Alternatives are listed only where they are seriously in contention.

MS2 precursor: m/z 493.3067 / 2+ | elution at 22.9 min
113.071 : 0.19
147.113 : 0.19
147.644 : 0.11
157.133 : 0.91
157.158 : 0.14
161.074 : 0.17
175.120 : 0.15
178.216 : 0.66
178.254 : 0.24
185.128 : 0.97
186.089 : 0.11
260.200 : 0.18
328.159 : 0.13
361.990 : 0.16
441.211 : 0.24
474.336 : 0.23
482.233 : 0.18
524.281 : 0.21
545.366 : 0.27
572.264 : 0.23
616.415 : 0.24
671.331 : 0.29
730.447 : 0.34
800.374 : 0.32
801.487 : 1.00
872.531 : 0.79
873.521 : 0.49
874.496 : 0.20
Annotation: y1 +K (147.113), y2 +I (260.200), y4 +TI (474.336), y5 +A (545.366), y6 +A (616.415), y7 +N (730.447), y8 +A (801.487), y9 +A (872.531), b2 +IA (185.128), a2 (157.133), AN internal (186.089)
Proposed sequence: IAANAATIIK
Chance of being right: 0.99
Other contenders: none
Precursor mass error: +2.1 ppm | Explained intensity: 56% | Backbone bonds with an ion: 8 of 9 | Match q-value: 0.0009 | Neutral mass: 984.599 Da

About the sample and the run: The sample originates from Pyropia haitanensis. The study asks how the intertidal red alga Neoporphyra haitanensis responds at the protein level to desiccation and rehydration cycling. Thalli were air-dried to set relative water contents and then rehydrated. These runs compare fully hydrated thalli with thalli dried to 5% relative water content, using label-free proteomics. Sample details: material: thalli; treatment: hydrated (control). Digested with trypsin. Instrument and fragmentation method: Orbitrap Fusion Lumos, HCD.